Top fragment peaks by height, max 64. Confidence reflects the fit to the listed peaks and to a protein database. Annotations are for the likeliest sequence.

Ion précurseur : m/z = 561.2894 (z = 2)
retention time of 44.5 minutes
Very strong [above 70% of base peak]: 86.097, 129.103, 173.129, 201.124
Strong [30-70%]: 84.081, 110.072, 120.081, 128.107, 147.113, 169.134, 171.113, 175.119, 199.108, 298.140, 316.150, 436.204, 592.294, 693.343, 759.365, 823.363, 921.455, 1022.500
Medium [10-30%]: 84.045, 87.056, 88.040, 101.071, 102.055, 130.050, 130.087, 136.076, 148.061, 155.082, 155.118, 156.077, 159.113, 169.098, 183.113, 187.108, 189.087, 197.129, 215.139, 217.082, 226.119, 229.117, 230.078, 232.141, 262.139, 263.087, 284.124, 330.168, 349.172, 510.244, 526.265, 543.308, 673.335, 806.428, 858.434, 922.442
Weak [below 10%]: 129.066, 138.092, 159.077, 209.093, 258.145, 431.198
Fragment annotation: 147.113 is y1 +K, 262.139 is y2 +D, 349.172 is y3 +S, 436.204 is y4 +S, 592.294 is y6 +GV, 693.343 is y7 +T, 806.428 is y8 +L, 921.455 is y9 +D, 1022.500 is y10 +T, 201.124 is b2 +VT, 316.150 is b3 +D, 129.103 is y1-H2O, 130.087 is y1-NH3, 183.113 is b2-H2O, 298.140 is b3-H2O, 173.129 is a2, 159.077 is internal TG, 159.113 is internal VS-CO, 169.098 is internal VS-H2O, 187.108 is internal VS, 189.087 is internal TD-CO, 197.129 is internal LT-H2O, 215.139 is internal LT, 217.082 is internal TD, 229.117 is internal DL, 258.145 is internal TGV, 330.168 is internal TDL, 84.081 is imm(K-NH3), 86.097 is imm(L/I), 88.040 is imm(D)
Leading candidate: VTDLTGVSSDK
Conf.: near certain
Modifications: none | Molecular formula: C46H80N12O20 | Monoisotopic mass: 1120.5612 Da | Explained intensity: 58% | Bond coverage: 9 of 10 | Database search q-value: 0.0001 | Protein: NADAR domain-containing protein (CELE_F40F8.11, Q0G828) | Residues: 265-275 | Taxon: Caenorhabditis elegans | Residues whose order the peaks leave open: G6-V7

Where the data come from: Species listed for the study: Caenorhabditis elegans and Homo sapiens. Proteolysis was carried out with trypsin. Instrument = Q Exactive HF; fragmentation = HCD.